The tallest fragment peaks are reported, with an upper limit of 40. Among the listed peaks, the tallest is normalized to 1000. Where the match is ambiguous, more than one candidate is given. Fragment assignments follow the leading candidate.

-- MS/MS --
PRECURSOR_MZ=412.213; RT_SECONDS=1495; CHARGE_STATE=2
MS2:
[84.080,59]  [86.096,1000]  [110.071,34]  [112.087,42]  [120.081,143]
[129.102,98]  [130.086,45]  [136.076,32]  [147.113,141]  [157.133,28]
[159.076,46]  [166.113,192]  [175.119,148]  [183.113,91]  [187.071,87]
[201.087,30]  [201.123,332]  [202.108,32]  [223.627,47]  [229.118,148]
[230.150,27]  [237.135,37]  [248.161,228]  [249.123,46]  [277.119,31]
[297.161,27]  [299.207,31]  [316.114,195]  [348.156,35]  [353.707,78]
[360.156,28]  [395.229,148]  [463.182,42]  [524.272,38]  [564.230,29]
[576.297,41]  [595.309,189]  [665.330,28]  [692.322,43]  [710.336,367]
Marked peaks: 84.08 (Imm-K-NH3); 86.10 (Imm-L/I); 120.08 (Imm-F); 129.10 (y1-H2O); 130.09 (y1-NH3); 147.11 (y1); 159.08 (internal DA-CO); 187.07 (internal DA); 201.09 (internal AE); 201.12 (a2); 229.12 (b2); 230.15 (y2-H2O); 248.16 (y2); 249.12 (internal FT); 277.12 (internal EF); 316.11 (internal DAE); 348.16 (internal AEF); 395.23 (y3); 463.18 (internal DAEF); 524.27 (y4); 595.31 (y5); 692.32 (y6-H2O); 710.34 (y6)
Hits:
- IDAEFTK: 50%
- LDAEFTK: 50%
I/L variants: identical fragment masses.

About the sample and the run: Taxon: Prevotella intermedia ATCC 25611 = DSM 20706. Conditions of this sample: strain: ATCC 25611. The peptides come from proteins digested with trypsin. For these measurements the instrument was Orbitrap Fusion Lumos.